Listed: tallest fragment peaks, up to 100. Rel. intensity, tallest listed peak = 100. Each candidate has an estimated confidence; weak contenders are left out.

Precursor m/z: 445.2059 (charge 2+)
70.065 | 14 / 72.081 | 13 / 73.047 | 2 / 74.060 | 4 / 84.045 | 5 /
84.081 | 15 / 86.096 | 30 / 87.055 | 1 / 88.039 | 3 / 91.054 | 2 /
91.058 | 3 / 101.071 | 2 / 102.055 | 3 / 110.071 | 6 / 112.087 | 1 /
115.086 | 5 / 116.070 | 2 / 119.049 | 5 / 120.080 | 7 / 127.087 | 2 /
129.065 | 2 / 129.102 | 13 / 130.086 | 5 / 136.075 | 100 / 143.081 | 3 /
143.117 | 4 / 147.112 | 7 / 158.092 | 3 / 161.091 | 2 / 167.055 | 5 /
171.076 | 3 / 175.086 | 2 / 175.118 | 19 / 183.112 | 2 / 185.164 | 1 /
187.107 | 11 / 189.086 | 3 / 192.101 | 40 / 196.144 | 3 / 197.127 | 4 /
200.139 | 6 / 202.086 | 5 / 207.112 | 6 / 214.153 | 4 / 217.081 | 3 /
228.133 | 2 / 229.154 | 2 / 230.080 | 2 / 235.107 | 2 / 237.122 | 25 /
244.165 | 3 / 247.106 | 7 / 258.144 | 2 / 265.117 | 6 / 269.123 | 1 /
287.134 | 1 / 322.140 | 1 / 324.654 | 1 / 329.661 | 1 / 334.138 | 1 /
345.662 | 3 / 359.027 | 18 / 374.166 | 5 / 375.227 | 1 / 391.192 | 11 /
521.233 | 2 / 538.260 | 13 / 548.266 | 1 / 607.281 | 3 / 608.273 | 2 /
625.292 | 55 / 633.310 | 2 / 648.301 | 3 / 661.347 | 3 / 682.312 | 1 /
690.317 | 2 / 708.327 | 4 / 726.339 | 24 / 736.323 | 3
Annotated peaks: y1 (175.118); y3 (391.192); y4 (538.260); y5 (625.292); y6 (726.339); b2 (265.117); y1-NH3 (158.092); y2-NH3 (287.134); y3-NH3 (374.166); y4-NH3 (521.233); y5-H2O (607.281); y6-H2O (708.327); b2-H2O (247.106); b3-H2O (334.138); a2 (237.122); int(TS-CO) (161.091); int(TS-H2O) (171.076); int(TS) (189.086); int(SF-CO) (207.112); int(SE) (217.081); int(SF) (235.107); int(SFS) (322.140); Imm-T (74.060); Imm-E-H2O (84.045); Imm-E (102.055); Imm-R-NH3 (112.087); Imm-F (120.080); Imm-Y (136.075)
Possible peptides:
#1 YTSFSER (99%)
PTMs: none | Elemental formula: C39H56N10O14 | Monoisotopic mass: 888.3977 Da | Matched intensity: 54% | Cleavages seen: 5 of 6

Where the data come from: The sample was sourced from Mytilus edulis. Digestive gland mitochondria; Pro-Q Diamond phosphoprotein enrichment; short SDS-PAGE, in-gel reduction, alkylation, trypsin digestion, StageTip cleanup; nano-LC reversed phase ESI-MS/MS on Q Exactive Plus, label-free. Conditions of this sample: material: digestive gland mitochondria; extract: phosphoprotein enrichment; treatment: hypoxia-reoxygenation (10 min anoxia, 15 min reoxygenation). Enzymatic digestion was performed using trypsin.